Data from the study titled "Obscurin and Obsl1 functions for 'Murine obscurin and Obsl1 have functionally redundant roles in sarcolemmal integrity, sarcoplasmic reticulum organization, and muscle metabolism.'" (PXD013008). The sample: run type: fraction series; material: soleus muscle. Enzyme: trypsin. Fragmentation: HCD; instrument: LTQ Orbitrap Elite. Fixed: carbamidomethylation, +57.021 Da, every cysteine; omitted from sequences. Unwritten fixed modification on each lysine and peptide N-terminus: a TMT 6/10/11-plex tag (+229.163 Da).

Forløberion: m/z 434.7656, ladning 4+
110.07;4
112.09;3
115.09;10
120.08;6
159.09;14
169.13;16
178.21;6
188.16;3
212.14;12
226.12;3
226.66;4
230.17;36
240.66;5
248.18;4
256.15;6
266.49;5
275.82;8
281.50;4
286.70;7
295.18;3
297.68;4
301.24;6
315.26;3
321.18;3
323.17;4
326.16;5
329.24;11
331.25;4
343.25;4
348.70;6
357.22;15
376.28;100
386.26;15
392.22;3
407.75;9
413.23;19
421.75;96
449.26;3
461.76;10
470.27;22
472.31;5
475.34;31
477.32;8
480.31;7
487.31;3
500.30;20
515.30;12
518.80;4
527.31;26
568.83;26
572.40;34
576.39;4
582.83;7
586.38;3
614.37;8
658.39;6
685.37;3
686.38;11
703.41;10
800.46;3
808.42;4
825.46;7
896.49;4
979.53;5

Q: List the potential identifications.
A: VGNWRPPQPVK
Est. probability: 0.99
Lower-ranked matches: none in contention

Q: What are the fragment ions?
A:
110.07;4 [none]
112.09;3 [Imm-R-NH3]
115.09;10 [none]
120.08;6 [none]
159.09;14 [Imm-W]
169.13;16 [none]
178.21;6 [none]
188.16;3 [none]
212.14;12 [none]
226.12;3 [internal-PQ]
226.66;4 [none]
230.17;36 [cleaved tag]
240.66;5 [none]
248.18;4 [none]
256.15;6 [none]
266.49;5 [none]
275.82;8 [none]
281.50;4 [none]
286.70;7 [y3++]
295.18;3 [none]
297.68;4 [none]
301.24;6 [a1]
315.26;3 [none]
321.18;3 [none]
323.17;4 [internal-PPQ]
326.16;5 [none]
329.24;11 [b1]
331.25;4 [none]
343.25;4 [none]
348.70;6 [none]
357.22;15 [none]
376.28;100 [y1]
386.26;15 [b2]
392.22;3 [none]
407.75;9 [none]
413.23;19 [b5-NH3++]
421.75;96 [b5++]
449.26;3 [none]
461.76;10 [b6-NH3++]
470.27;22 [b6++]
472.31;5 [a3]
475.34;31 [y2]
477.32;8 [none]
480.31;7 [none]
487.31;3 [none]
500.30;20 [b3]
515.30;12 [none]
518.80;4 [b7++]
527.31;26 [none]
568.83;26 [none]
572.40;34 [y3]
576.39;4 [none]
582.83;7 [b8++]
586.38;3 [none]
614.37;8 [none]
658.39;6 [a4]
685.37;3 [none]
686.38;11 [b4]
703.41;10 [none]
800.46;3 [none]
808.42;4 [none]
825.46;7 [b5-NH3]
896.49;4 [none]
979.53;5 [none]

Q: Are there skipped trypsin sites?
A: None present.

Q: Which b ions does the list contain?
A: b1, b2, b3, b4, b5, b6, b7 and b8.

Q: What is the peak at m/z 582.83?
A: m/z 582.83 corresponds to b8++, i.e. the first 8 residues (VGNWRPPQ), charge 2+.